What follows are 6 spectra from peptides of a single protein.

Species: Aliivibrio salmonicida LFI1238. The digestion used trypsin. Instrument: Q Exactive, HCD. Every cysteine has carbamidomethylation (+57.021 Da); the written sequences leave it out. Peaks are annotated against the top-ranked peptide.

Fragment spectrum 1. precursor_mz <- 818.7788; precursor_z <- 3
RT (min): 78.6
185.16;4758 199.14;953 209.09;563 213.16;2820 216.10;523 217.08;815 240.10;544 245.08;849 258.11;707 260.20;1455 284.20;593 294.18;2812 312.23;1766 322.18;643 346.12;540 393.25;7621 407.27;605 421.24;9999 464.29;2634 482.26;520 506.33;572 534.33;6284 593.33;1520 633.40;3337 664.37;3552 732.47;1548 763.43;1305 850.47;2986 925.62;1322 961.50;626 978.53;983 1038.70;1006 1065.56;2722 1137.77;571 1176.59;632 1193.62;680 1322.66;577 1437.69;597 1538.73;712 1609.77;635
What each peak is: y2 (260.20), y3 (407.27), y4 (464.29), y5 (593.33), y6 (664.37), y7 (763.43), y8 (850.47), y9 (978.53), y10 (1065.56), y11 (1193.62), y12 (1322.66), y13 (1437.69), y14 (1538.73), y15 (1609.77), b2 (209.09), b3 (322.18), b4 (421.24), b5 (534.33), b6 (633.40), b7 (732.47), y9-NH3 (961.50), y11-NH3 (1176.59), a3 (294.18), a4 (393.25), a5 (506.33), internal LV-CO (185.16), internal VV (199.14), internal LV (213.16), internal QS (216.10), internal TD (217.08), internal EQ-H2O (240.10), internal DE (245.08), internal EQ (258.11), internal VLA (284.20), internal VLV (312.23), internal TDE (346.12)
Peptide matches:
* [Gln->pyro-Glu]-QPLVLVVLATDEQSQSVAEGFLK - 99%

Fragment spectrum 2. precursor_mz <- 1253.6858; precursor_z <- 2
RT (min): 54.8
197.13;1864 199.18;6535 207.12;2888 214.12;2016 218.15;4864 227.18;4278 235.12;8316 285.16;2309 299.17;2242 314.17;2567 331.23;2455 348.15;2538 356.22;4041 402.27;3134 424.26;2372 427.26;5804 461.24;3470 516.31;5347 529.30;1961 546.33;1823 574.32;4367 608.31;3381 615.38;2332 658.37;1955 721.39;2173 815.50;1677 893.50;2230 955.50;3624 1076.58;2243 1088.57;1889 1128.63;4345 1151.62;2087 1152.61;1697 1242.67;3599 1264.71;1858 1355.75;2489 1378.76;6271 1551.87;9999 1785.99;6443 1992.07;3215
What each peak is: y2 (218.15), y3 (331.23), y4 (402.27), y5 (516.31), y6 (615.38), y8 (815.50), y11 (1128.63), y12 (1242.67), y13 (1355.75), y15 (1551.87), y17 (1785.99), y17 2+ (893.50), b2 (227.18), b3 (356.22), b4 (427.26), b5 (574.32), b6 (721.39), b8 (955.50), b10 (1151.62), b11 (1264.71), b12 (1378.76), b20 2+ (1088.57), a2 (199.18), a5 (546.33), internal PV (197.13), internal PH-CO (207.12), internal VN (214.12), internal PH (235.12), internal VNA (285.16), internal NAI (299.17), internal IEA (314.17), internal EAF (348.15), internal PVLN (424.26), internal IEAF (461.24), internal PHPVLN (658.37)
Peptide matches:
* IIEAFFPHPVLNPSESLVNAIAK - 99%

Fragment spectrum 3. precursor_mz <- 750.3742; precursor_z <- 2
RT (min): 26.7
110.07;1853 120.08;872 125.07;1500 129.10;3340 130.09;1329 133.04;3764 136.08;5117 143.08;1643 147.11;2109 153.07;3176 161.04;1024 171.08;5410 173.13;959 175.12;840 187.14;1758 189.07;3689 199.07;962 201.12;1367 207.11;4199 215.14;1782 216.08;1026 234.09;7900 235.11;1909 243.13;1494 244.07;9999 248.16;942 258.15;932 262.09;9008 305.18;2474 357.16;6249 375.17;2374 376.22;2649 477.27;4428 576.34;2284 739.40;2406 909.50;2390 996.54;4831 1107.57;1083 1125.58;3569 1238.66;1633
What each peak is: y1 (147.11), y2 (248.16), y3 (305.18), y4 (376.22), y5 (477.27), y6 (576.34), y7 (739.40), y9 (909.50), y10 (996.54), y11 (1125.58), y12 (1238.66), b2 (262.09), b3 (375.17), y1-H2O (129.10), y1-NH3 (130.09), y11-H2O (1107.57), b2-H2O (244.07), b3-H2O (357.16), a1 (133.04), a2 (234.09), internal VT-CO (173.13), internal TI-CO (187.14), internal VT (201.12), internal TI (215.14), internal IE (243.13), internal SGL (258.15), immonium Y (136.08)
Peptide matches:
* CTIESGLYVTAGTK - 99%

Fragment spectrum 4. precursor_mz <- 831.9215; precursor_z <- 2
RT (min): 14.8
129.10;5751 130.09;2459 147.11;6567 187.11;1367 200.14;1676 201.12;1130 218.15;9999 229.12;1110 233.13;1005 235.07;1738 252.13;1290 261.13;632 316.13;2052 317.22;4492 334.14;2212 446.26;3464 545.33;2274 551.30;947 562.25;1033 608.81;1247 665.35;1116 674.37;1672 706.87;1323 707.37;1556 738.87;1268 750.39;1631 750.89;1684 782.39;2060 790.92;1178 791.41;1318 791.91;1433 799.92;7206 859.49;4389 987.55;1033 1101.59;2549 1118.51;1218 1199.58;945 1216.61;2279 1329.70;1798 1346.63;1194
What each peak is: y1 (147.11), y2 (218.15), y3 (317.22), y4 (446.26), y5 (545.33), y6 (674.37), y8 (859.49), y9 (987.55), y10 (1101.59), y10 2+ (551.30), y11 (1216.61), y11 2+ (608.81), y12 (1329.70), y12 2+ (665.35), y13 2+ (738.87), y14 2+ (782.39), b2 (187.11), b3 (334.14), b5 (562.25), b10 (1118.51), b12 (1346.63), y1-H2O (129.10), y1-NH3 (130.09), y2-H2O (200.14), y2-NH3 (201.12), y13-CH4SO 2+ (706.87), y14-CH4SO 2+ (750.39), b3-H2O (316.13), parent-CH4SO 2+ (799.92), internal LD (229.12), internal M[Oxidation]L-CO (233.13), internal SM[Oxidation] (235.07), internal M[Oxidation]L (261.13), y13-CH4SO 2+ isotope (707.37), y14-CH4SO 2+ isotope (750.89)
Peptide matches:
* VSM[Oxidation]LDNQGKEVEVAK - 99%

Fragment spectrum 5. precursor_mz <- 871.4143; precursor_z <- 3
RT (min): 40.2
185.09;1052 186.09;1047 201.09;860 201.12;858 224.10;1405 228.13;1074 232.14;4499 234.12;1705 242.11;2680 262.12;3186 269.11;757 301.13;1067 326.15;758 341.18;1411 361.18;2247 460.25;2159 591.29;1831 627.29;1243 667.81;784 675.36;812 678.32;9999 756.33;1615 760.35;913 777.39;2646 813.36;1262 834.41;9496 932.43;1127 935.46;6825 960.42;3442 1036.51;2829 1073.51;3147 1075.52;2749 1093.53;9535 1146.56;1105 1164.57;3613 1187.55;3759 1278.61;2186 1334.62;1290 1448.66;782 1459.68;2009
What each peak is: y2 (232.14), y3 (361.18), y4 (460.25), y5 (591.29), y6 (678.32), y7 (777.39), y8 (834.41), y9 (935.46), y10 (1036.51), y11 (1093.53), y12 (1164.57), y13 (1278.61), b6 (627.29), b7 (756.33), b8 (813.36), b9 (960.42), b10 (1073.51), b11 (1187.55), b12 (1334.62), b12 2+ (667.81), b13 (1448.66), b14 2+ (760.35), y11-H2O (1075.52), y12-H2O (1146.56), b3-H2O (242.11), b4-H2O (341.18), a9 (932.43), internal NA (186.09), internal TV (201.12), internal IN (228.13), internal NF-CO (234.12), internal NF (262.12), internal MH (269.11)
Peptide matches:
* GTTVMHEGFINFNAGTTGVSMVEGR - 99%

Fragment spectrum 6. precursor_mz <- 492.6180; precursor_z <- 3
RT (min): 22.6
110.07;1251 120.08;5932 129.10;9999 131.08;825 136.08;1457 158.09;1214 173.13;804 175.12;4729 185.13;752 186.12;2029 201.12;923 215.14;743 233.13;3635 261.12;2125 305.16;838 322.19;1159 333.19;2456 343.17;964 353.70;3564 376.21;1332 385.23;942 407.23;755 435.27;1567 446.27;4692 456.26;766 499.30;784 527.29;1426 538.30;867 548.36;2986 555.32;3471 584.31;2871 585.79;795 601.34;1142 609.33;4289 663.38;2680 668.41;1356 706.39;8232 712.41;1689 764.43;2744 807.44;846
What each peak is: y1 (175.12), y2 (322.19), y3 (435.27), y4 (548.36), y5 (663.38), y6 (764.43), b3 (343.17), b4 (456.26), b5 (527.29), b6 (584.31), b7 (712.41), b8 2+ (407.23), y1-NH3 (158.09), y2-NH3 (305.16), a5 (499.30), immonium F (120.08)
Peptide matches:
* ARDLAGKTDLLFR - 99%

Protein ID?
2,3,4,5-tetrahydropyridine-2,6-dicarboxylate N-succinyltransferase (dapD, B6EGE4).

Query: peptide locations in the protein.
IIEAFFPHPVLNPSESLVNAIAK (26-48), QPLVLVVLATDEQSQSVAEGFLK (93-115), GTTVMHEGFINFNAGTTGVSMVEGR (205-229), CTIESGLYVTAGTK (282-295), VSMLDNQGKEVEVAK (296-310), ARDLAGKTDLLFR (311-323).

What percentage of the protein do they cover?
The peptides include 113 of the 350 residues of the protein (32%).